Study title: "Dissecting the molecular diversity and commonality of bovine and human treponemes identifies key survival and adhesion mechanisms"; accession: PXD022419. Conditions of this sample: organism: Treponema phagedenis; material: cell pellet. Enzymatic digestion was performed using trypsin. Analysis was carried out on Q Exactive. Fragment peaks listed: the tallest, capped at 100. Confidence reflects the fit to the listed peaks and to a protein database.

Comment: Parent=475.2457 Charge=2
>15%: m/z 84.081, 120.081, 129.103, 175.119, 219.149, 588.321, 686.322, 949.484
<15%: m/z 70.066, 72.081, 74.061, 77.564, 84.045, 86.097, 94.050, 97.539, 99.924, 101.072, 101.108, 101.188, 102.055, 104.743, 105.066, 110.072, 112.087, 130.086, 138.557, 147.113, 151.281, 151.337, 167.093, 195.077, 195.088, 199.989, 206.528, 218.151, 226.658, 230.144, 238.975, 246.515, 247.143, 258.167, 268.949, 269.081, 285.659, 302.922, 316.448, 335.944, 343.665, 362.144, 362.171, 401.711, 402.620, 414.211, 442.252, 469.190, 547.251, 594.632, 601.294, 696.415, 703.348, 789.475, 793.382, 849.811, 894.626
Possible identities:
1) FVDEGARR 0.95
Modified residues: none
Chemical formula: C40H64N14O13
Calculated mass: 948.4777 Da
Error: -0.9 ppm
Intensity explained: 59%
Bonds covered: 5 of 7
Protein: Urocanate reductase (FUT82_04145, A0A0B7GRK1)
Location: 413-420
Precursor neutral mass: 948.477 Da
Stretches of unproven order: G5-R7
Ion assignments: 175.119 y1; 230.144 y4(2+); 588.321 y5; 703.348 y6; 401.711 y7(2+); 247.143 b2; 362.171 b3; 442.252 y4-NH3; 285.659 y5-H2O(2+); 686.322 y6-NH3; 343.665 y6-NH3(2+); 219.149 a2; 949.484 p; 414.211 internal EGAR; 72.081 immonium V; 84.045 immonium E-H2O; 102.055 immonium E; 112.087 immonium R-NH3; 120.081 immonium F